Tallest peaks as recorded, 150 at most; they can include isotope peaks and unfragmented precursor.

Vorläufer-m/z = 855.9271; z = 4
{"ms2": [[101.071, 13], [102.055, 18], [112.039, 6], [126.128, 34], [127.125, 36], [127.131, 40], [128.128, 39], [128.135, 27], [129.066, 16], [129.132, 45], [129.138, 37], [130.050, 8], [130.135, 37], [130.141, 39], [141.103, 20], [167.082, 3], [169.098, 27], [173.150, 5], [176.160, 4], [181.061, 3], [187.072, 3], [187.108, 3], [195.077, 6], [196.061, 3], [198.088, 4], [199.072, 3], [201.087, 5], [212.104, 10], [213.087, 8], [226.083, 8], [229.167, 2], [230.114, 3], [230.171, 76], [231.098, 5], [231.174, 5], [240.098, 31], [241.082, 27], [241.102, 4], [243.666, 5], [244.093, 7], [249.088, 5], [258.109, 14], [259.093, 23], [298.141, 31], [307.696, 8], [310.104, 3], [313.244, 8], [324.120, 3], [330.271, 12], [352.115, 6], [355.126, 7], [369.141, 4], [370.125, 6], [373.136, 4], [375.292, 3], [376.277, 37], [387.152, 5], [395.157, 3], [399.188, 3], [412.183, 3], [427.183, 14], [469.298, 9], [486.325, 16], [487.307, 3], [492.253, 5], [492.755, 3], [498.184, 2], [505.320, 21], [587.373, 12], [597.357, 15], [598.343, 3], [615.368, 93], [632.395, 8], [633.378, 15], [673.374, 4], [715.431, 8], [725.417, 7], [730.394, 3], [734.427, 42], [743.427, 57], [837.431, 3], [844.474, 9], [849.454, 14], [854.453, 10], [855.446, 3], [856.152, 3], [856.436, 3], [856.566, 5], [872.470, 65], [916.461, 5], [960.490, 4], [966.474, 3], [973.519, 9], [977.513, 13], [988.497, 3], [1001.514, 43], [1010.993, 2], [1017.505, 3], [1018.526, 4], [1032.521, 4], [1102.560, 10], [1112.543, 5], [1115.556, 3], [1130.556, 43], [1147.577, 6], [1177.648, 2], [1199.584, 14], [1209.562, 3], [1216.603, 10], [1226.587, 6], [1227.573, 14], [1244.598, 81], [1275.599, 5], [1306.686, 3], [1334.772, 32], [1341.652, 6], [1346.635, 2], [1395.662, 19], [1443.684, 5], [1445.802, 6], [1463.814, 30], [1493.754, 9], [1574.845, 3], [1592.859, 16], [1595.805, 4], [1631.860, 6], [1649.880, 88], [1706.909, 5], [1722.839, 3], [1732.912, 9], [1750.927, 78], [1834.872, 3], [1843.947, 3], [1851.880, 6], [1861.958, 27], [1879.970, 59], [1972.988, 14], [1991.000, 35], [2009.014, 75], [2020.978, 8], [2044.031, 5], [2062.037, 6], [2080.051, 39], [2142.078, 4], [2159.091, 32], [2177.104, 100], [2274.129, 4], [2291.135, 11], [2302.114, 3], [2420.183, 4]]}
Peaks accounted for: 376.28 (y1+); 505.32 (y2+); 633.38 (y3+); 734.43 (y4+); 849.45 (y5+); 977.51 (y6+); 1334.77 (y7+); 1463.81 (y8+); 1592.86 (y9+); 1649.88 (y10+); 1750.93 (y11+); 1879.97 (y12+); 2009.01 (y13+); 2080.05 (y14+); 2177.10 (y15+); 2291.14 (y16+); 2420.18 (y17+); 258.11 (b2+); 615.37 (b3+); 743.43 (b4+); 872.47 (b5+); 1001.51 (b6+); 1130.56 (b7+); 1244.60 (b8+); 1341.65 (b9+); 487.31 (y2-H2O+); 960.49 (y6-NH3+); 1445.80 (y8-H2O+); 1574.85 (y9-H2O+); 1631.86 (y10-H2O+); 1732.91 (y11-H2O+); 1861.96 (y12-H2O+); 1991.00 (y13-H2O+); 2062.04 (y14-H2O+); 2159.09 (y15-H2O+); 2274.13 (y16-NH3+); 240.10 (b2-H2O+); 241.08 (b2-NH3+); 597.36 (b3-H2O+); 598.34 (b3-NH3+); 725.42 (b4-H2O+); 492.25 (b6-H2O++); 1112.54 (b7-H2O+); 1226.59 (b8-H2O+); 1227.57 (b8-NH3+); 1395.66 (b10-NH3+); 102.06 (a1+); 230.11 (a2+); 587.37 (a3+); 715.43 (a4+); 844.47 (a5+); 973.52 (a6+); 1102.56 (a7+); 1216.60 (a8+); 141.10 (internal PA-CO); 169.10 (internal PA); 187.07 (internal GE); 201.09 (internal AE); 212.10 (internal NP); 213.09 (internal ET-H2O); 226.08 (internal EN-H2O); 231.10 (internal ET); 244.09 (internal EN); 259.09 (internal EE); 298.14 (internal PAE); 355.13 (internal EEN-H2O); 369.14 (internal QEE-H2O); 373.14 (internal EEN); 387.15 (internal QEE); 412.18 (internal ENPA); 427.18 (internal PAEE); 486.33 (internal QK[+229.1629]); 673.37 (internal GEEK[+229.1629]); 730.39 (internal EK[+229.1629]QD); 101.07 (immonium Q); 230.17 (cleaved tag); 126.13 (reporter ion); 127.13 (reporter ion); 127.13 (reporter ion); 128.13 (reporter ion); 128.14 (reporter ion); 129.13 (reporter ion); 129.14 (reporter ion); 130.14 (reporter ion); 130.14 (reporter ion); 231.17 (cleaved tag iso1); 241.10 (b2-H2O+ iso1); 492.76 (b6-H2O++ iso1)
Proposed sequence: [+42.0106]-SQK[+229.1629]QEEENPAEETGEEK[+229.1629]QDTQEK[+229.1629], probability 99%
Formula: C133[13C]12H233N34[15N]3O57; Bonds covered: 21 of 22; Species: Homo sapiens; Residues the ladder does not order: S1-Q2

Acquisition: Sample species: Homo sapiens. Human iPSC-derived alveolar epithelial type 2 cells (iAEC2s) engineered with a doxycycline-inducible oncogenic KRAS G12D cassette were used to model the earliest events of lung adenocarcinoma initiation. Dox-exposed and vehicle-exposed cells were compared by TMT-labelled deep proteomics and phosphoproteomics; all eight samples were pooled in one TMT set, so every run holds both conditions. Conditions of this sample: strain: iPSC line with NKX2-1 GFP and SFTPC tdTomato reporters; material: iPSC-derived alveolar epithelial type 2 cells; genotype: doxycycline-inducible KRAS G12D in AAVS1; extract: whole proteome; tmt mix: doxycycline vs vehicle. The digestion used trypsin. The data come from Q Exactive HF-X. Where isotope peaks gave a fragment's charge, it was converted to its singly charged m/z.